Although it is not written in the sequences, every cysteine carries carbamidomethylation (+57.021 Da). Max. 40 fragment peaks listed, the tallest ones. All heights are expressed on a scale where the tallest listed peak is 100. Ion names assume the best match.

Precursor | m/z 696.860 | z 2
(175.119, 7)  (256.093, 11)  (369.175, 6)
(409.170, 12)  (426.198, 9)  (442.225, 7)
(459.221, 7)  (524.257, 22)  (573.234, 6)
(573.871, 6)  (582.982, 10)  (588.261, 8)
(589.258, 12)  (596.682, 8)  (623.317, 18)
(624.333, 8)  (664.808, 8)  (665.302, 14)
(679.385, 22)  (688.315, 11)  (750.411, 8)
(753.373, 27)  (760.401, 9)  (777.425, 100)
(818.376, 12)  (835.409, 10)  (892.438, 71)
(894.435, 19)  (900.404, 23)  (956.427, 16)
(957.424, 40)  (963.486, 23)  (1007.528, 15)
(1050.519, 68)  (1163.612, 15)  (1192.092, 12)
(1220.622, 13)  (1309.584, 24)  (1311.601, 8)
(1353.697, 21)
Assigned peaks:
y6: 777.425
y7: 892.438
y9: 1050.519
y8: 963.486
y10: 1163.612
y11: 1220.622
y6-NH3: 760.401
y1: 175.119
Call: TAGLSADPETFKR
Match confidence: 99%
Not ruled out: n/a
Modifications: none | Molecular formula: C60H97N17O21 | Monoisotopic mass: 1391.7045 Da | Intensity explained: 41% | Backbone bonds with an ion: 7 of 12 | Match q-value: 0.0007 | Observed mass: 1391.705 Da | Termini: one end was not made by the enzyme

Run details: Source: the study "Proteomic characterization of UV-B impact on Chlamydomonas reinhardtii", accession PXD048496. Derived from Chlamydomonas reinhardtii. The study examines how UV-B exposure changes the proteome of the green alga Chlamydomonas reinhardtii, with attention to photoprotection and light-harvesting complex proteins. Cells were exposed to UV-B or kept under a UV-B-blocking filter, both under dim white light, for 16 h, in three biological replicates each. Enzyme: trypsin. The mass spectrometer was Q Exactive HF.